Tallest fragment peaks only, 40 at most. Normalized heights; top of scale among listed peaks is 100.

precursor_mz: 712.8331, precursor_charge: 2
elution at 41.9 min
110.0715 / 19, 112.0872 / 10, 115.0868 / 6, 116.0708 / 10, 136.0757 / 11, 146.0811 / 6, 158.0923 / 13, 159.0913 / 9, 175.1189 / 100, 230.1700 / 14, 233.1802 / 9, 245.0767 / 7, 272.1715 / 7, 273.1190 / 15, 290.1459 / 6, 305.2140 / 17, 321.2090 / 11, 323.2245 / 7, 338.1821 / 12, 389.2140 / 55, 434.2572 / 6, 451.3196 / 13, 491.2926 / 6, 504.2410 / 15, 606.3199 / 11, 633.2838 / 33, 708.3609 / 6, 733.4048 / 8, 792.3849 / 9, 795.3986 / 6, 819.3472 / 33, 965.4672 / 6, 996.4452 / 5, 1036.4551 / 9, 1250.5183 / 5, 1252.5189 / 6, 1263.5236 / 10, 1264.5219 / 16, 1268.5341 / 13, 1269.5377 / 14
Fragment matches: 175.1189 y1 +R | 290.1459 y2 +D | 389.2140 y3 +V | 504.2410 y4 +D | 633.2838 y5 +E | 819.3472 y7 +AD | 491.2926 b1 +[TMTpro]-W | 606.3199 b2 +D | 792.3849 b4 +AD | 1036.4551 b6 +ED | 158.0923 y1-17 | 273.1190 y2-17 | 245.0767 internal DE | 112.0872 imm. R-17 | 159.0913 imm. W | 305.2140 tag ion
Candidate sequences:
1) [TMTpro]-WDADEDVDR | high
Modified residues: a TMTpro tag on the N-terminus; Formula: C54[13C]7H90N14[15N]2O23; Monoisotopic mass: 1423.6540 Da; Share of listed intensity explained: 60%; Bond coverage: 7 of 8; From protein: Glucose-induced degradation protein 4 homolog (GID4, Q8IVV7); Location: 191-199; Taxon: Homo sapiens; Order not fixed by the main ion series: A3-D4

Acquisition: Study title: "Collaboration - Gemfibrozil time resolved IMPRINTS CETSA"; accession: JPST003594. Sample: Homo sapiens. Sample details: strain: PC3; fraction: 18. The proteins had been digested by trypsin. The measurements used Q Exactive as the mass spectrometer and HCD for fragmentation.